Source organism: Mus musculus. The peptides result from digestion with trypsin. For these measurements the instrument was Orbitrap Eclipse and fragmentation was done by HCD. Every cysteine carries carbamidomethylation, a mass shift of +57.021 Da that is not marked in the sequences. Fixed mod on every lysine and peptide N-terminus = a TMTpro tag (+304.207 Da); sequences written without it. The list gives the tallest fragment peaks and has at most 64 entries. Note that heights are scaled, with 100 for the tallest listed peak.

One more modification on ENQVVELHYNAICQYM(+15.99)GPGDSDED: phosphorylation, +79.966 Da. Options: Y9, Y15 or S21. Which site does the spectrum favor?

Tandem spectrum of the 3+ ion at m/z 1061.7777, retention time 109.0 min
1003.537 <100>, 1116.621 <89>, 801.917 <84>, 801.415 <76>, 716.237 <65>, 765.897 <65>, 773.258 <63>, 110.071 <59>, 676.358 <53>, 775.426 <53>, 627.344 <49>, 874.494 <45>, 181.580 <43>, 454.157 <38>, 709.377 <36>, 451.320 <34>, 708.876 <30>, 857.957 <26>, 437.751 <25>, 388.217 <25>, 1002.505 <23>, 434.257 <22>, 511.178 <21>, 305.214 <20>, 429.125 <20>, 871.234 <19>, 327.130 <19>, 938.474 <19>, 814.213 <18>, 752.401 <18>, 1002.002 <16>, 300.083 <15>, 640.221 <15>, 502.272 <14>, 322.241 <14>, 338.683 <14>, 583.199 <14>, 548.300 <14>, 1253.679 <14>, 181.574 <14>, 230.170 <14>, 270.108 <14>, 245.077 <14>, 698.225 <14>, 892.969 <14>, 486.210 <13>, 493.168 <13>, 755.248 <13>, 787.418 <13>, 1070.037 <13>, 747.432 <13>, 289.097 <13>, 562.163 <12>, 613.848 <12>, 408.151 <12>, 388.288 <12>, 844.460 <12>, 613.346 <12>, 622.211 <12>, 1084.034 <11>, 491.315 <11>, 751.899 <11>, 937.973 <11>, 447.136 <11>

What is seen for y7 at 814.213 and y8 at 871.234 fits S21 and does not fit Y15. Checked against b9(2+) at 708.876, b10(2+) at 765.897 and b11(2+) at 801.415: S21 fits, no fit for Y9. The answer is S21, corresponding to ENQVVELHYNAICQYM(+15.99)GPGDS(+79.97)DED.

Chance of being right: 99%
Peaks accounted for: 110.071 immonium H; 245.077 y2-18; 270.108 int(PGD); 289.097 int(CQ); 305.214 cleaved tag; 327.130 int(GPGD); 434.257 b1; 447.136 y4-98; 486.210 int(HYNA); 548.300 b2; 562.163 y5-98; 627.344 b8(2+); 676.358 b3; 708.876 b9(2+); 709.377 b9(2+) M+1; 716.237 y7-98; 747.432 a4; 765.897 b10(2+); 773.258 y8-98; 775.426 b4; 801.415 b11(2+); 801.917 b11(2+) M+1; 814.213 y7; 857.957 b12(2+); 871.234 y8; 874.494 b5; 937.973 b13(2+); 938.474 b13(2+) M+1; 1002.002 b14(2+); 1002.505 b14(2+) M+1; 1003.537 b6; 1116.621 b7; 1253.679 b8